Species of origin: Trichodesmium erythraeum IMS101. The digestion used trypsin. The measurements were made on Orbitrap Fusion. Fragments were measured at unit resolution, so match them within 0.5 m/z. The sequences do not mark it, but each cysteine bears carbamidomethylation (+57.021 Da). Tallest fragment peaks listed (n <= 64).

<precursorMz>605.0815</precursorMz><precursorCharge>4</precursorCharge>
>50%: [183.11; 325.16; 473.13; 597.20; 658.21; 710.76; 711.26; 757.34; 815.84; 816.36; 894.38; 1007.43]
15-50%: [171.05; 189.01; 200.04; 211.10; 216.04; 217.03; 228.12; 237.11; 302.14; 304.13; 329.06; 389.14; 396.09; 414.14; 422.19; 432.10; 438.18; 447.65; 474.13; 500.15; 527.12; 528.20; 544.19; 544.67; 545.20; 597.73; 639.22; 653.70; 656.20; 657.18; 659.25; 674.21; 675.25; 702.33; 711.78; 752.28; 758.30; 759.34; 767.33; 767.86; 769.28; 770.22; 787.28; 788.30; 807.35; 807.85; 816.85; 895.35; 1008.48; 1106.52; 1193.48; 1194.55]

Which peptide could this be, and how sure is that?
TDTNIELPINLSVIHVGKPNDK
Certainty: 99%
Next best: none

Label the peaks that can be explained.
a2 (189.01), y4^2 (237.11), b4-H2O (414.14), b4 (432.10), y8^2 (447.65), y4 (473.13), y4 iso1 (474.13), b5-H2O (527.12), b5-NH3 (528.20), b5 (545.20), y11^2 (597.20), y12^2 (653.70), b6-H2O or b12^2 (656.20), y6 (658.21), y6 iso1 (659.25), b6 (674.21), y13^2 (711.26), y7 (757.34), y7 iso1 (758.30), y14^2 (767.86), b7-H2O (769.28), b7-NH3 (770.22), b7 (787.28), b7 iso1 (788.30), y15^2 (816.36), y8 (894.38), y8 iso1 (895.35), y9 (1007.43), y9 iso1 (1008.48), y10 (1106.52), y11 (1193.48), y11 iso1 (1194.55)

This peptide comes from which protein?
FHA domain containing protein (Tery_0534, Q118T8), residues 174 to 195.

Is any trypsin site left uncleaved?
Missed cleavages: none.